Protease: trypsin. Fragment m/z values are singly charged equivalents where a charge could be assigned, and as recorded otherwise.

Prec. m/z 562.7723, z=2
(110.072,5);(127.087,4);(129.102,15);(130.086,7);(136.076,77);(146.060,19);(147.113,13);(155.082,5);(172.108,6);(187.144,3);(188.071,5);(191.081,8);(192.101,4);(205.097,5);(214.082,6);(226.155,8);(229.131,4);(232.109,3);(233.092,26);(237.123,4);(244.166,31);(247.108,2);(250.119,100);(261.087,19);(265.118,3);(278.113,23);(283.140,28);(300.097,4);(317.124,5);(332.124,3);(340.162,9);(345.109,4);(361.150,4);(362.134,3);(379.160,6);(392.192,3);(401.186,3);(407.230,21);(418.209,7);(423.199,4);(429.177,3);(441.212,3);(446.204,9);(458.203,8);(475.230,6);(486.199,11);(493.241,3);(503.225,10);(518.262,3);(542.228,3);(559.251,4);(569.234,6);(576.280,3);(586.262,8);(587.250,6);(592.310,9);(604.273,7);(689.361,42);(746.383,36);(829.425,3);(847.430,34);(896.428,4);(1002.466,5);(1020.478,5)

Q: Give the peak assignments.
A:
| m/z | ion |
|---|---|
| 250.119 | a2 |
| 136.076 | imm(Y) |
| 689.361 | y6 |
| 746.383 | y7 |
| 847.430 | y8 |
| 244.166 | y2 |
| 283.140 | int. PGQ |
| 278.113 | b2 |
| 407.230 | y3 |
| 261.087 | b2-NH3 |
| 129.102 | y1-H2O |
| 147.113 | y1 |
| 446.204 | int. PGQY |
| 340.162 | int. GPGQ |
| 592.310 | y5 |
| 226.155 | y2-H2O |
| 130.086 | y1-NH3 |
| 379.160 | b3 |
| 155.082 | int. GP |
| 361.150 | b3-H2O |
| 127.087 | int. GP-CO |
| 237.123 | int. YT-CO |
| 265.118 | int. YT |
| 829.425 | y8-H2O |
| 362.134 | b3-NH3 |
| 518.262 | y4-NH3 |
| 247.108 | int. YT-H2O |

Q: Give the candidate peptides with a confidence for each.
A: NYTGPGQYPK (very strong, 99%)

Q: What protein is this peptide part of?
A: Phosphopentomutase (LOC118265411, A0A9R0CYY6, Spodoptera frugiperda), residues 489 to 498.

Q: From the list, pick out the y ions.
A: y1, y2, y3, y5, y6, y7 and y8.

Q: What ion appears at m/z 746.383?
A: The ion y7 accounts for m/z 746.383: the last 7 residues (GPGQYPK), charge 1+.

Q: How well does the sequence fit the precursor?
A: We calculate m/z 562.7722, so the error is +0.2 ppm.